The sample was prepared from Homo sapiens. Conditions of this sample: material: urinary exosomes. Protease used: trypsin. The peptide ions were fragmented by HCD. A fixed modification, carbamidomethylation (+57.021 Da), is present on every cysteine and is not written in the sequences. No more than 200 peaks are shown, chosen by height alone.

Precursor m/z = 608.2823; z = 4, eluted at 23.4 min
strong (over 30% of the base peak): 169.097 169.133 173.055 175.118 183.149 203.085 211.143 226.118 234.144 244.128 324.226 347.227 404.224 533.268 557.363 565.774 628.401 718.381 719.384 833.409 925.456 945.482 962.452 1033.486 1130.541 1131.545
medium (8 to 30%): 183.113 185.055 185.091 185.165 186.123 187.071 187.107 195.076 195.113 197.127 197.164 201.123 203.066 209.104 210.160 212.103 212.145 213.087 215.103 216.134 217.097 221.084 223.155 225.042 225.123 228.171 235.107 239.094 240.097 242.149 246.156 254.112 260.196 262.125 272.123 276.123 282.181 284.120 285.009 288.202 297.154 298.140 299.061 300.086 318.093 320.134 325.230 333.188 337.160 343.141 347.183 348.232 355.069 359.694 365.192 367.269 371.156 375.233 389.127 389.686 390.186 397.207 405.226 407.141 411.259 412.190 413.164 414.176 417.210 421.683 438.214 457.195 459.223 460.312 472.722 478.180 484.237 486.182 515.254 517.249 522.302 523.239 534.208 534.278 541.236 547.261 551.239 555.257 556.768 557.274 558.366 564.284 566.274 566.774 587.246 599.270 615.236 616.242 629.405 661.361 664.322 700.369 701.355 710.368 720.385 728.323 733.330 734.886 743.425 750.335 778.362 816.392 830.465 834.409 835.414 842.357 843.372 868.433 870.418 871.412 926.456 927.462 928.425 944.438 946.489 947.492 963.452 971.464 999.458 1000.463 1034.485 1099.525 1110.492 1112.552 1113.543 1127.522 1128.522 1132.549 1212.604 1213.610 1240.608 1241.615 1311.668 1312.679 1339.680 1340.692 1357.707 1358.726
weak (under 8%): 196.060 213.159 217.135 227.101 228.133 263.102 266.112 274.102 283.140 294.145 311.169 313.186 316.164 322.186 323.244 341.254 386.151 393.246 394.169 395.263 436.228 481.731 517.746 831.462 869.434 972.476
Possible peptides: {"M(ox)MQAHINPVFDPAEDGKEASAR": "fair, 80%", "MM(ox)QAHINPVFDPAEDGKEASAR": "speculative, 15%"}
Source protein: Solute carrier family 12 member 3 (SLC12A3, P55017)
Protein positions: 785-806
Protein's organism: Homo sapiens
Measured neutral mass: 2429.100 Da
Interpreted peaks, assuming the first:
y1	175.118
y2	246.156
int(PAE)	298.140
int(NPV)	311.169
y3-NH3	316.164
int(AHI)	322.186
y3	333.188
int(QAH)	337.160
b3-CH4SO	343.141
y7^2	359.694
int(HIN)	365.192
b3-H2O	389.127
y4	404.224
y4 isotope	405.226
b3	407.141
int(DPAE)	413.164
y8^2	417.210
b7^2	421.683
int(AHIN)	436.228
int(PVFD)	459.223
y9-H2O^2	472.722
b4	478.180
y9^2	481.731
y5-H2O	515.254
y10^2	517.249
y10^2 isotope	517.746
y5	533.268
b5-CH4SO	551.239
y11-H2O^2	556.768
y11-H2O^2 isotope	557.274
y11^2	565.774
y11^2 isotope	566.274
y11^2 2nd isotope	566.774
b5	615.236
b5 isotope	616.242
y6	661.361
b6-CH4SO	664.322
y7-H2O	700.369
y7-NH3	701.355
y7	718.381
y7 isotope	719.384
y7 2nd isotope	720.385
b6	728.323
b7-CH4SO	778.362
y8	833.409
y8 isotope	834.409
y8 2nd isotope	835.414
b7	842.357
y9-H2O	944.438
y9	962.452
y9 isotope	963.452
y10	1033.486
y10 isotope	1034.485
y11	1130.541
y11 isotope	1131.545
y11 2nd isotope	1132.549